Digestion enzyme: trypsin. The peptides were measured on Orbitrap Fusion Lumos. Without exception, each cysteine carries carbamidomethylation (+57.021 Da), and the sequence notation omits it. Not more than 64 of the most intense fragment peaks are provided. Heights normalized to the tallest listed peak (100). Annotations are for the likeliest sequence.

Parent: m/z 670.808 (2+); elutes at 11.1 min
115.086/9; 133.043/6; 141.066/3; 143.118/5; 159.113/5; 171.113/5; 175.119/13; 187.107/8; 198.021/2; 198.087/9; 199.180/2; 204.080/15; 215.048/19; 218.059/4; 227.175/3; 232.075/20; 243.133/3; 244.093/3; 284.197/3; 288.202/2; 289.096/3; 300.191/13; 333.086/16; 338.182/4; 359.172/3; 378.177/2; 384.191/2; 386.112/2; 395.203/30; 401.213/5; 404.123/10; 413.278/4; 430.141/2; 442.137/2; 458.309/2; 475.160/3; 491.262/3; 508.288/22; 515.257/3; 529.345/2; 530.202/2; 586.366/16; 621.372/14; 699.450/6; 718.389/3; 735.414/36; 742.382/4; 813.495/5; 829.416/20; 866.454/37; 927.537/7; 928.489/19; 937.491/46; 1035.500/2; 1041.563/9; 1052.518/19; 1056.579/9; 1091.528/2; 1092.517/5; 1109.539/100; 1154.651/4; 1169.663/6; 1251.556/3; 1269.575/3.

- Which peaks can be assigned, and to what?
  133.043 -> imm(C(cam)), 143.118 -> internal LG-CO, 171.113 -> internal LG, 175.119 -> y(1), 199.180 -> internal LL-CO, 204.080 -> a(2), 218.059 -> internal CG, 227.175 -> internal LL, 232.075 -> b(2), 244.093 -> internal GDA, 284.197 -> internal LLG, 289.096 -> b(3), 333.086 -> internal CGD, 338.182 -> y(2), 359.172 -> internal MNL, 378.177 -> y(3)-NH3, 386.112 -> b(4)-H2O, 395.203 -> y(3), 404.123 -> b(4), 475.160 -> b(5), 491.262 -> y(4)-NH3, 508.288 -> y(4), 621.372 -> y(5), 718.389 -> y(6)-NH3, 735.414 -> y(6), 866.454 -> y(7), 937.491 -> y(8), 1035.500 -> y(9)-NH3, 1052.518 -> y(9), 1091.528 -> y(10)-H2O, 1092.517 -> y(10)-NH3, 1109.539 -> y(10), 1251.556 -> y(11)-H2O, 1269.575 -> y(11)

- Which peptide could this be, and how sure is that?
  ACGDAMNLLGYR
Assignment confidence: confident, 99%

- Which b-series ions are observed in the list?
  b2, b3, b4 and b5.

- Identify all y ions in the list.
  y1, y2, y3, y4, y5, y6, y7, y8, y9, y10 and y11.

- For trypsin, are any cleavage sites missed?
  No.

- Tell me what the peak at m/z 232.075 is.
  Ion: b(2). m/z: 232.075. Corresponds to the first 2 residues (AC), charge 1+.